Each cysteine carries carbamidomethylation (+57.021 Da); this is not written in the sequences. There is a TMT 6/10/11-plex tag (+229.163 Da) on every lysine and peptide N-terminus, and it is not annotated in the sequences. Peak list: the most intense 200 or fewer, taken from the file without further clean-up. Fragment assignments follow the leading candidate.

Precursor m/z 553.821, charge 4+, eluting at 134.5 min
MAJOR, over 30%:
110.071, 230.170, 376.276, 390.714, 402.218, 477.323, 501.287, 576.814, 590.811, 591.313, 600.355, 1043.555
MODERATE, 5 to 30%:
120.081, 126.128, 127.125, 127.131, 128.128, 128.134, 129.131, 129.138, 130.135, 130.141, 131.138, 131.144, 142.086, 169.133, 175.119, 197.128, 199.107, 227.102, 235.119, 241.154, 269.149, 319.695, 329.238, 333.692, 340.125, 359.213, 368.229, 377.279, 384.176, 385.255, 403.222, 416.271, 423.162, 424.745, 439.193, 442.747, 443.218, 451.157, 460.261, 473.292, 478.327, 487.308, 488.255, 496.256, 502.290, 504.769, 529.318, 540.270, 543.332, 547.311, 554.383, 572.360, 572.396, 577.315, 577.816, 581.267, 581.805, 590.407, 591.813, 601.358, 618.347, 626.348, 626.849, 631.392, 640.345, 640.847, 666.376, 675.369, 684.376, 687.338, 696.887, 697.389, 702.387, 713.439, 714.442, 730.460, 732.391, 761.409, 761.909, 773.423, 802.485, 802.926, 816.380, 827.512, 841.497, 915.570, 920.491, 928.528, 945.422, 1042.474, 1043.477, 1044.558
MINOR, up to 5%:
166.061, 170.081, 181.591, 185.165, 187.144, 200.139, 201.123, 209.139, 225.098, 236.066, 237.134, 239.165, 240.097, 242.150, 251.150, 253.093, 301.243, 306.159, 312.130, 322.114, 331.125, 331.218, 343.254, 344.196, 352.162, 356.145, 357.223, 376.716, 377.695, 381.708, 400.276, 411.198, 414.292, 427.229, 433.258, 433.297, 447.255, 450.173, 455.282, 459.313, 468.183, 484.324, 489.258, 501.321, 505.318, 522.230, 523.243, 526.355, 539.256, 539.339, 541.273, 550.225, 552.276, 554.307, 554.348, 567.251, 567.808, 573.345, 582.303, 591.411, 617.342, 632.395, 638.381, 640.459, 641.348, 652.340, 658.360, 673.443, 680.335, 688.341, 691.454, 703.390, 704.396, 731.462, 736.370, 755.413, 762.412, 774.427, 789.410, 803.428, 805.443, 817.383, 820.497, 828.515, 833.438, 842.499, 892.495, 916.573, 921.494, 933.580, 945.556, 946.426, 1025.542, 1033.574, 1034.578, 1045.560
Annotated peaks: 376.276 = y1 +K | 477.323 = y2 +T | 239.165 = y2^2 | 590.407 = y3 +L | 691.454 = y4 +T | 820.497 = y5 +E | 933.580 = y6 +I | 402.218 = b2 +GD | 501.287 = b3 +V | 600.355 = b4 +V | 713.439 = b5 +L | 841.497 = b6 +Q | 928.528 = b7 +S | 1043.555 = b8 +D | 590.811 = b9^2 +H | 640.345 = b10^2 +V | 696.887 = b11^2 +I | 761.409 = b12^2 +E | 459.313 = y2-18 | 572.396 = y3-18 | 673.443 = y4-18 | 802.485 = y5-18 | 915.570 = y6-18 | 1025.542 = b8-18 | 581.805 = b9-18^2 | 802.926 = b13-18^2 | 473.292 = a3 | 572.360 = a4 | 209.139 = HV-28 internal | 225.098 = DH-28 internal | 237.134 = HV internal | 242.150 = LQ internal | 253.093 = DH internal | 322.114 = SDH-18 internal | 331.125 = QSD internal | 340.125 = SDH internal | 352.162 = DHV internal | 439.193 = SDHV internal | 468.183 = QSDH internal | 110.071 = imm. H | 230.170 = whole tag | 126.128 = tag reporter | 127.125 = tag reporter | 127.131 = tag reporter | 128.128 = tag reporter | 128.134 = tag reporter | 129.131 = tag reporter | 129.138 = tag reporter | 130.135 = tag reporter | 130.141 = tag reporter | 131.138 = tag reporter | 131.144 = tag reporter | 377.279 = y1 M+1 | 403.222 = b2 M+1 | 478.327 = y2 M+1 | 502.290 = b3 M+1 | 582.303 = b9-18^2 M+1 | 591.313 = b9^2 M+1 | 591.411 = y3 M+1 | 591.813 = b9^2 M+2 | 601.358 = b4 M+1 | 640.847 = b10^2 M+1 | 641.348 = b10^2 M+2 | 697.389 = b11^2 M+1 | 714.442 = b5 M+1 | 761.909 = b12^2 M+1 | 762.412 = b12^2 M+2 | 803.428 = b13-18^2 M+1 | 842.499 = b6 M+1 | 916.573 = y6-18 M+1 | 1044.558 = b8 M+1 | 1045.560 = b8 M+2
Suggested sequence: GDVVLQSDHVIETLTK, 0.99
Share of listed intensity explained: 54% | Residues whose order the peaks leave open: G1-D2
Probable co-eluting peptide: EELTAFLHPEEFPHMR, charge 4, m/z 553.78; its peaks: 175.119 = y1 | 306.159 = y2 | 443.218 = y3 | 488.255 = b2 | 540.270 = y4 | 687.338 = y5 | 702.387 = b4 | 773.423 = b5 | 816.380 = y6 | 920.491 = b6 | 945.422 = y7 | 1033.574 = b7 | 1042.474 = y8

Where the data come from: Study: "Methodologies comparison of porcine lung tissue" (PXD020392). The sample derives from Sus scrofa domesticus. Sample conditions: material: lung tissue; tmt mix: control and hydrogen sulfide inhalation lung samples; fraction: fraction 4. Proteins were digested with trypsin. Precursors were fragmented using HCD; instrument: Orbitrap Fusion Lumos.